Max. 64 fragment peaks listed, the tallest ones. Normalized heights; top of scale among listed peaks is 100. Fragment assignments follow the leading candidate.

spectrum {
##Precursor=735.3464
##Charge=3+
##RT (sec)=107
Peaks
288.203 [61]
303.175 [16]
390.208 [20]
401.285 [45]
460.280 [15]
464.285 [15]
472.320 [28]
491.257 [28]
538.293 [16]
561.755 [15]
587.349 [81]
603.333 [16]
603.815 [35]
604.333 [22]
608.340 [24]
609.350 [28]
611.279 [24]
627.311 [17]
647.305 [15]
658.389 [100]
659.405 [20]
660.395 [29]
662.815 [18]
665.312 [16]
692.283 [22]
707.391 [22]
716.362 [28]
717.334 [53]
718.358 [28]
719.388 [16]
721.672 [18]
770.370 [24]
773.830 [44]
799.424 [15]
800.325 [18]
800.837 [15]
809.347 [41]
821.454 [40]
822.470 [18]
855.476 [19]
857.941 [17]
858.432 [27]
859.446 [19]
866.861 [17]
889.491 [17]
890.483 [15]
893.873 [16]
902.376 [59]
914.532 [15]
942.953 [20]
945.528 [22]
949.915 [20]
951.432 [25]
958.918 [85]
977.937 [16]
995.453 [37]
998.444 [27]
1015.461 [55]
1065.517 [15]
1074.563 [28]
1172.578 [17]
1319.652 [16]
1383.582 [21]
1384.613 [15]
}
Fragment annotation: y2 at 288.203 | y3 at 401.285 | y4 at 472.320 | y5 at 587.349 | y6 at 658.389 | y7 at 821.454 | y9 at 1065.517 | y11++ at 627.311 | y12++ at 662.815 | y15++ at 770.370 | y19++ at 995.453 | b6 at 665.312 | b10 at 951.432 | b14 at 1383.582 | b6-H2O at 647.305
First choice: TLTYDAGGTASTDEYADAIIR - 99%
Modifications: none
Chemical formula: C94H146N24O37
Calculated mass: 2203.0281 Da
Mass error: -4.9 ppm
Share of listed intensity explained: 31%
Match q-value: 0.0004
Neutral mass: 2203.017 Da
Stretches of unproven order: T1-L2, T3-A6, G7-T9, S11-T12, D13-E14, I20-R21

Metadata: Digest: trypsin. Instrument: LTQ Orbitrap Velos (fragmentation by CID).